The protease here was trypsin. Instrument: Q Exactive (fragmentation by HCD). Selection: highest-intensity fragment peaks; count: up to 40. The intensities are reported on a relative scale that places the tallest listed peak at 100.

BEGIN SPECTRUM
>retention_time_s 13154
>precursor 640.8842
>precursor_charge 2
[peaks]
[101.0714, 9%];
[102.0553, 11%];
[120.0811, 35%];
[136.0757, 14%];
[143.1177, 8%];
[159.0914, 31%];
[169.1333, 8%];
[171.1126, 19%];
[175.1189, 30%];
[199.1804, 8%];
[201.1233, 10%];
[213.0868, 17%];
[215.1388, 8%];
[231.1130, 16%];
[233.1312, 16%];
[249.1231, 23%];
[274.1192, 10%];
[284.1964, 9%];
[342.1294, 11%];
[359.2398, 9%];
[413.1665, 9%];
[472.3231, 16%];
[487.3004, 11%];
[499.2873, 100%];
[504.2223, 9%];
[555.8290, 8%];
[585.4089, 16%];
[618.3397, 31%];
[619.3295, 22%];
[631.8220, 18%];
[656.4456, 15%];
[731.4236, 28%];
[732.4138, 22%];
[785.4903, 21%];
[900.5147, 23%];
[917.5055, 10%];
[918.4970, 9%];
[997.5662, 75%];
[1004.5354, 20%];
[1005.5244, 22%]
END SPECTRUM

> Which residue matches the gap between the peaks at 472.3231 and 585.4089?
Measured gap 113.0858 versus residue mass 113.0841: a match to leucine or isoleucine (L/I).

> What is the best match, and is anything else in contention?
LGLPDEALALLR
Estimated confidence: 0.99

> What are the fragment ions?
102.0553 = imm(E), 143.1177 = a2+, 171.1126 = b2+, 175.1189 = y1+, 213.0868 = internal PD, 284.1964 = b3+, 342.1294 = internal PDE, 413.1665 = internal PDEA, 472.3231 = y4+, 499.2873 = y9++, 555.8290 = y10++, 585.4089 = y5+, 656.4456 = y6+, 785.4903 = y7+, 900.5147 = y8+, 997.5662 = y9+

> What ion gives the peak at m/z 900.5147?
The identity of the m/z 900.5147 peak is y8+: the last 8 residues (DEALALLR), charge 1+.

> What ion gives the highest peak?
m/z 499.2873 = y9++; the last 9 residues (PDEALALLR), charge 2+.

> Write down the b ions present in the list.
b2 and b3.

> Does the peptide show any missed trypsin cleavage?
Zero.